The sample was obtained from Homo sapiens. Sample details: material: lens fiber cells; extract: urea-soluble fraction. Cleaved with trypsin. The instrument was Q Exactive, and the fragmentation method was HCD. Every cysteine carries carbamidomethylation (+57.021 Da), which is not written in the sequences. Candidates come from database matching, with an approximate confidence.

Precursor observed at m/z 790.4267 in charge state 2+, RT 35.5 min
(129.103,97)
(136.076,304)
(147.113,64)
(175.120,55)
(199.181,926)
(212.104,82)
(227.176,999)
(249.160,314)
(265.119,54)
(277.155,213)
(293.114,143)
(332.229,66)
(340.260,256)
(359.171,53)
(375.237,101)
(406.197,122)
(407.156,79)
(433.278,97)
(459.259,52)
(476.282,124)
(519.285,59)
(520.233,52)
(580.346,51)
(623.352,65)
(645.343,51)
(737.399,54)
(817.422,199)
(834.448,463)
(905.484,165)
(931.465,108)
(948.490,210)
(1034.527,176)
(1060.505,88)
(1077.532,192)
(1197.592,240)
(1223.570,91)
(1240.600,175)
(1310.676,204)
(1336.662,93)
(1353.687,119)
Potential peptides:
* IILYENPNFTGK[Carbamyl]K, probability 85%
Molecular formula: C73H114N18O21; Monoisotopic mass: 1578.8406 Da; Precursor mass error: -1.1 ppm; Backbone bonds with an ion: 10 of 12; Neutral mass: 1578.839 Da; Order not shown by the fragments: G11-K12
Marked peaks:
(129.103,97) [y1-H2O]
(136.076,304) [Y immonium]
(147.113,64) [y1]
(175.120,55) [none]
(199.181,926) [a2]
(212.104,82) [int NP]
(227.176,999) [b2]
(249.160,314) [int LY-CO]
(265.119,54) [int YE-CO]
(277.155,213) [int LY]
(293.114,143) [int YE]
(332.229,66) [none]
(340.260,256) [b3]
(359.171,53) [int PNF]
(375.237,101) [y3]
(406.197,122) [int LYE]
(407.156,79) [int YEN]
(433.278,97) [none]
(459.259,52) [y4-NH3]
(476.282,124) [y4]
(519.285,59) [int ILYE]
(520.233,52) [none]
(580.346,51) [none]
(623.352,65) [y5]
(645.343,51) [none]
(737.399,54) [y6]
(817.422,199) [y7-NH3]
(834.448,463) [y7]
(905.484,165) [none]
(931.465,108) [y8-NH3]
(948.490,210) [y8]
(1034.527,176) [none]
(1060.505,88) [y9-NH3]
(1077.532,192) [y9]
(1197.592,240) [none]
(1223.570,91) [y10-NH3]
(1240.600,175) [y10]
(1310.676,204) [none]
(1336.662,93) [y11-NH3]
(1353.687,119) [y11]